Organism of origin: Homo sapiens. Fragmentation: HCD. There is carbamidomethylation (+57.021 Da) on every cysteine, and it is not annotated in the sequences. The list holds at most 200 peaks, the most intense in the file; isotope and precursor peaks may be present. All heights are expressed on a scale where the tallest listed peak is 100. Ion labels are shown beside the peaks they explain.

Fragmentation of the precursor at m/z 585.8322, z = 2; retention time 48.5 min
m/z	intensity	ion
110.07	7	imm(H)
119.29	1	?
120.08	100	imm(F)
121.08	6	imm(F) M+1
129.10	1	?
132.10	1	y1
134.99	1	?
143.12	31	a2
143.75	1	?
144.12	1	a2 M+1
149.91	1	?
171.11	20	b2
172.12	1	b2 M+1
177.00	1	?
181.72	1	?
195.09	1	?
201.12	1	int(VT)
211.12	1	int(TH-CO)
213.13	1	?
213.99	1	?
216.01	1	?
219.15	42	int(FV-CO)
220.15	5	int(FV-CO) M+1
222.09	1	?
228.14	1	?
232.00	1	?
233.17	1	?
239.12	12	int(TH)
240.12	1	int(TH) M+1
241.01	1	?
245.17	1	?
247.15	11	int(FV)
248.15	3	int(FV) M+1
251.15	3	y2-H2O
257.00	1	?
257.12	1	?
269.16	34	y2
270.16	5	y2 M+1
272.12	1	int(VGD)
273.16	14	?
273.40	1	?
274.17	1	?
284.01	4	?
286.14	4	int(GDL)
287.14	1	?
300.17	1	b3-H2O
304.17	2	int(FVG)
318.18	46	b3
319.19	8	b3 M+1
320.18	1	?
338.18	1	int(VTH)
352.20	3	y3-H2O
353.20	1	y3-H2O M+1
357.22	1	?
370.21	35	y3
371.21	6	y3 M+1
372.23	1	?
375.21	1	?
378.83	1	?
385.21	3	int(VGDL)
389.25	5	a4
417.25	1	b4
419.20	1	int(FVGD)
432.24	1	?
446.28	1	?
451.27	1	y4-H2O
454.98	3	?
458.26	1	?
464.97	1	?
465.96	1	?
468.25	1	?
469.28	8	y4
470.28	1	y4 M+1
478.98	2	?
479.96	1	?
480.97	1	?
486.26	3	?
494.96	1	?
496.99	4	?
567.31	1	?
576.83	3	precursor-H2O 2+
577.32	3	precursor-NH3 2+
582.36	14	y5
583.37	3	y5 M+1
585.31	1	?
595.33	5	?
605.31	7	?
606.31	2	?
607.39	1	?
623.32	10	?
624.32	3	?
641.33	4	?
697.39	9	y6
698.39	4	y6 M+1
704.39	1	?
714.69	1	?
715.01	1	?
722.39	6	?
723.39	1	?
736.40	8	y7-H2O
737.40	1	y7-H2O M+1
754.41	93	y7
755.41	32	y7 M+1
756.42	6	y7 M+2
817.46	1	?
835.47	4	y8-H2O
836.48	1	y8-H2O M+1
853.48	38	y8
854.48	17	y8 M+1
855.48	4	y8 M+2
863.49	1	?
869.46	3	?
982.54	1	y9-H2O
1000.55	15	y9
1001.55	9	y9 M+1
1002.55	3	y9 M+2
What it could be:
1. GLFVGDLVTHL 99%
Elemental formula: C55H87N13O15; Calculated mass: 1169.6445 Da; Mass error: +4.6 ppm; Matched intensity: 86%; Protein: Membrane-bound transcription factor site-2 protease (MBTPS2, O43462); Observed mass: 1169.650 Da